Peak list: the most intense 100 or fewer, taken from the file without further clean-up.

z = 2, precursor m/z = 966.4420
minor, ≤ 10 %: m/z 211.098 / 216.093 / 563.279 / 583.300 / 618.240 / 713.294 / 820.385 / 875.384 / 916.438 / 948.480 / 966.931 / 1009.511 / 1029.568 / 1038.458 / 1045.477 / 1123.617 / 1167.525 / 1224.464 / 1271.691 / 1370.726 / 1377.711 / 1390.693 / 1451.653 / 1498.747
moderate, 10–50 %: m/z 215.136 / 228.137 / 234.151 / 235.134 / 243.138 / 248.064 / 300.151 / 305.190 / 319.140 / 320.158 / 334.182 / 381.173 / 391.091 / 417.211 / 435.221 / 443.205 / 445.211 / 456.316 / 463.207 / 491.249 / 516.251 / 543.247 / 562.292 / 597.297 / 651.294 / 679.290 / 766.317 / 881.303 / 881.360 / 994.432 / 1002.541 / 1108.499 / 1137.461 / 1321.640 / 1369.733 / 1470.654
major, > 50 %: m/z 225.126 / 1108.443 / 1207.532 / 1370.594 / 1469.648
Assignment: ELGYVYVNIDDC(cam)WASK
Confidence: very strong, 99%
Other possibilities: none
PTMs: carbamidomethylation on C12; Formula: C87H126N20O28S; Precursor error: -4.0 ppm; Matched intensity: 49%; Cleavages seen: 9 of 15; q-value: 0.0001; Residues whose order the peaks leave open: E1-L2, V7-N8, C12-K16
What each peak is: 651.294 = y5; 766.317 = y6 +D; 881.360 = y7 +D; 994.432 = y8 +I; 1207.532 = y10 +VN; 1370.594 = y11 +Y; 1469.648 = y12 +V; 243.138 = b2 +EL; 300.151 = b3 +G; 562.292 = b5 +YV; 1451.653 = y12-18; 225.126 = b2-18; 445.211 = b4-18; 215.136 = a2; 228.137 = NI internal; 320.158 = GYV internal; 391.091 = DDC(cam) internal; 1470.654 = y12 M+1

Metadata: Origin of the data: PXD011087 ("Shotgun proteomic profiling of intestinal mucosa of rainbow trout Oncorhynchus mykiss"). Source species: Oncorhynchus mykiss. Conditions of this sample: material: posterior intestinal mucosa; treatment: Yersinia ruckeri biotype 1 (CSF007-82) bath exposure; time: 3 days post exposure; extract: FASP tryptic digest. Protein cleavage by trypsin. Spectra from TripleTOF 5600.